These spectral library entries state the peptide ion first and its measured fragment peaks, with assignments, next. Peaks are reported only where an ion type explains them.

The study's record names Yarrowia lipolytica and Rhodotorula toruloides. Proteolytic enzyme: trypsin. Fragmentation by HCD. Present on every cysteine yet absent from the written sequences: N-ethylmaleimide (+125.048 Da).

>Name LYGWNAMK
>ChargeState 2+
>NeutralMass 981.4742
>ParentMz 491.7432
1) 129.102;2 = y1-H2O
2) 130.086;2 = y1-NH3
3) 136.075;37 = imm Y
4) 147.112;4 = y1
5) 159.091;1 = imm W
6) 244.107;1 = internal GW
7) 249.160;59 = a2
8) 277.154;9 = b2
9) 278.153;3 = y2
10) 334.176;2 = b3
11) 349.190;4 = y3
12) 358.151;3 = internal GWN
13) 429.188;8 = internal GWNA
14) 435.202;4 = y7++
15) 463.233;6 = y4
16) 649.313;5 = y5
17) 689.308;2 = y6-NH3
18) 706.334;100 = y6
19) 869.396;44 = y7
Probability correct: 0.99

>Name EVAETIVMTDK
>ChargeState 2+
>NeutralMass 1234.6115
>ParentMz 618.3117
1) 129.102;3 = y1-H2O
2) 130.085;3 = y1-NH3
3) 143.117;1 = internal VA-CO
4) 147.112;6 = y1
5) 171.113;2 = internal VA
6) 173.091;5 = internal AE-CO
7) 187.143;4 = internal TI-CO
8) 197.128;1 = internal TI-H2O
9) 201.087;24 = internal AE
10) 201.123;69 = a2
11) 211.107;10 = b2-H2O
12) 213.086;2 = internal ET-H2O
13) 215.138;2 = internal TI
14) 229.118;23 = b2
15) 231.097;2 = internal ET
16) 262.139;9 = y2
17) 282.144;15 = b3-H2O
18) 284.124;5 = internal AET-H2O
19) 300.155;6 = b3
20) 302.134;6 = internal AET
21) 314.208;3 = internal TIV
22) 345.177;1 = y3-H2O
23) 363.187;19 = y3
24) 395.214;1 = y7-H2O++
25) 401.201;2 = a4
26) 404.218;1 = y7++
27) 411.187;6 = b4-H2O
28) 429.196;3 = b4
29) 443.247;1 = internal ETIV
30) 447.190;2 = internal VMTD
31) 476.215;5 = y4-H2O
32) 494.226;51 = y4
33) 495.251;12 = y9-H2O++
34) 512.234;12 = b5-H2O
35) 530.244;2 = b5
36) 575.286;3 = y5-H2O
37) 593.295;50 = y5
38) 609.301;2 = parent-H2O++
39) 625.319;3 = b6-H2O
40) 706.378;34 = y6
41) 724.385;3 = b7-H2O
42) 789.419;2 = y7-H2O
43) 807.425;71 = y7
44) 918.458;9 = y8-H2O
45) 936.467;31 = y8
46) 989.491;7 = y9-H2O
47) 1007.503;100 = y9
48) 1106.564;2 = y10
Probability correct: 0.99

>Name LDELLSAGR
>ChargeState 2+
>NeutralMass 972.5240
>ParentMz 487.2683
1) 141.065;5 = internal SA-H2O
2) 157.108;2 = y1-H2O
3) 158.092;4 = y1-NH3
4) 159.076;3 = internal SA
5) 175.118;10 = y1
6) 199.179;5 = internal LL-CO
7) 201.122;26 = a2
8) 215.113;3 = y2-NH3
9) 215.137;5 = internal EL-CO
10) 227.174;3 = internal LL
11) 229.117;49 = b2
12) 232.139;5 = y2
13) 243.133;5 = internal EL
14) 245.075;10 = internal DE
15) 252.149;5 = y5++
16) 286.147;2 = y3-NH3
17) 303.177;13 = y3
18) 330.167;4 = a3
19) 340.148;4 = b3-H2O
20) 358.160;56 = b3
21) 390.208;78 = y4
22) 443.249;6 = a4
23) 471.244;19 = b4
24) 503.292;100 = y5
25) 616.376;50 = y6
26) 727.406;6 = y7-H2O
27) 745.418;68 = y7
28) 860.444;51 = y8
Probability correct: 0.99